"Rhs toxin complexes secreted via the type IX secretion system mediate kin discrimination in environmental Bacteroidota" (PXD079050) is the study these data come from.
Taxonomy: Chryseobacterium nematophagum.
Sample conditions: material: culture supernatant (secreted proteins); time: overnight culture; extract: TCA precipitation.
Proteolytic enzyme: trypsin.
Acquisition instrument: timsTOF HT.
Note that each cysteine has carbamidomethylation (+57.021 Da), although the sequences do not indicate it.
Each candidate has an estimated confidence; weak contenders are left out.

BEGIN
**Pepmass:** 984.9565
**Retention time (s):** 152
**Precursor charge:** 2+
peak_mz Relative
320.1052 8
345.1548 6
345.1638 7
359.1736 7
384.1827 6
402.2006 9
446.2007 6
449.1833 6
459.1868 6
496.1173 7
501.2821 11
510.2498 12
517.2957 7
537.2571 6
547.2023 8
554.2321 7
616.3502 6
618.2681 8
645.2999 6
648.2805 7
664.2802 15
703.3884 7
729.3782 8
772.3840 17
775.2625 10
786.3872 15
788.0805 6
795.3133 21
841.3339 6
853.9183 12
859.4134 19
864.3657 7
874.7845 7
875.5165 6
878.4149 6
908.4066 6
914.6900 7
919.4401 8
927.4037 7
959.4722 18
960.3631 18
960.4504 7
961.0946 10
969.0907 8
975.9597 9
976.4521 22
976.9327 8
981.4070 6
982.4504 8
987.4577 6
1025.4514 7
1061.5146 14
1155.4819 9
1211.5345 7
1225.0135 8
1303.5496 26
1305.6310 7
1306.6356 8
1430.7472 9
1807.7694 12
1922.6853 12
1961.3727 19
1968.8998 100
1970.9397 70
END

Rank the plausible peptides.
MMGGTSVMLTTSYVTDFK - 0.99

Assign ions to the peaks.
b(3) = 320.1052; y(4) = 510.2498; b(6)-H2O = 547.2023; b(7) = 664.2802; y(6) = 772.3840; b(8) = 795.3133; y(16)²⁺ = 853.9183; y(7) = 859.4134; b(9) = 908.4066; y(17)²⁺ = 919.4401; y(8) = 960.4504; p-H2O²⁺ = 975.9597; p-NH3²⁺ = 976.4521; y(9) = 1061.5146; y(11) = 1305.6310; y(11) isotope = 1306.6356; p = 1968.8998

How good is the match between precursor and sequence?
From the calculated m/z, 984.9594, an error of -2.9 ppm follows.

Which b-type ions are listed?
b3, b7, b8 and b9.